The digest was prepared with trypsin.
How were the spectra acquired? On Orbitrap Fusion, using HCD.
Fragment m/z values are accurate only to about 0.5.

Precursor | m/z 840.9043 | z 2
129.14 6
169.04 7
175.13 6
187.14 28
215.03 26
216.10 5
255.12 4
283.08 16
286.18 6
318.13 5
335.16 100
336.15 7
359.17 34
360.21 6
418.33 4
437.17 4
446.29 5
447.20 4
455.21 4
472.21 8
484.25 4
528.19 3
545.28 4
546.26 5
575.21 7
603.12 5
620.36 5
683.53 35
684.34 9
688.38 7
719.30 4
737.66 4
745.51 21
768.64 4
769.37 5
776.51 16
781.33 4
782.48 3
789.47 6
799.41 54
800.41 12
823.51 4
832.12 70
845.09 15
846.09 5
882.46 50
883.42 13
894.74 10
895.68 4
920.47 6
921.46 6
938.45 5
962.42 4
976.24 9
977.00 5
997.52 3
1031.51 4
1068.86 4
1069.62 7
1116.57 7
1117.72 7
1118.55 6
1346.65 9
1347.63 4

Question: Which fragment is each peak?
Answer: 175.13 is y1, 318.13 is y2-NH3, 335.16 is y2, 455.21 is b4-NH3, 472.21 is b4, 545.28 is y4-H2O, 546.26 is y4-NH3, 620.36 is y5, 683.53 is y11++, 684.34 is b6, 719.30 is y6, 776.51 is y13++, 781.33 is b7-H2O, 799.41 is b7, 800.41 is b7 M+1, 832.12 is precursor-H2O++, 882.46 is y7, 883.42 is y7 M+1, 962.42 is b8, 997.52 is y8, 1118.55 is b10, 1346.65 is b12

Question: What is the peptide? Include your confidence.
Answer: {"EADRVIDYVGLDC(cam)R": "99%"}